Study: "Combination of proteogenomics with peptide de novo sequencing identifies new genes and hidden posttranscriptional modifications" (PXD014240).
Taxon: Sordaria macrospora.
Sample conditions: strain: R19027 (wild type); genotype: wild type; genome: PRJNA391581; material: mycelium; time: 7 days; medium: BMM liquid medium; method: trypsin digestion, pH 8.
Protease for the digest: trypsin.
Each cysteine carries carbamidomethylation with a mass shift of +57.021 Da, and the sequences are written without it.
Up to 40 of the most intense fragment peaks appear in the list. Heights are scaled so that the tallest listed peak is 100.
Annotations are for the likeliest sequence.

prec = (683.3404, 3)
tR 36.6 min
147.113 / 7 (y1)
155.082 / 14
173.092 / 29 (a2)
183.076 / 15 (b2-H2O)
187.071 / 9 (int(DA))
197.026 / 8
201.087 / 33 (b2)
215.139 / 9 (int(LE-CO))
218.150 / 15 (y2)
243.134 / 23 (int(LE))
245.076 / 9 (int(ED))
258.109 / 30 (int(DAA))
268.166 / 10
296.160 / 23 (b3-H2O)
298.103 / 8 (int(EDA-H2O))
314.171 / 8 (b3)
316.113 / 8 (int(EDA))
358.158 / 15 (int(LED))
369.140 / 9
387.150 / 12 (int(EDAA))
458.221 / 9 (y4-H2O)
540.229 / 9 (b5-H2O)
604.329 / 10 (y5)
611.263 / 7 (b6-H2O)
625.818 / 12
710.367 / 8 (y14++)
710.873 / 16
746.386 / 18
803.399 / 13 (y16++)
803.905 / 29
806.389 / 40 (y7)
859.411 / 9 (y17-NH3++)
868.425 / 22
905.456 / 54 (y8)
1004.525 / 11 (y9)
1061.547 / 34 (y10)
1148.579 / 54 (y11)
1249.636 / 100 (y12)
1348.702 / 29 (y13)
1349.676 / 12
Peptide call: EALEDAAVTSGVVSDKEEAK (0.99)
Precursor mass error: +1.8 ppm; Backbone bonds with an ion: 14 of 19; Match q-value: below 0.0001; Protein's organism: Sordaria macrospora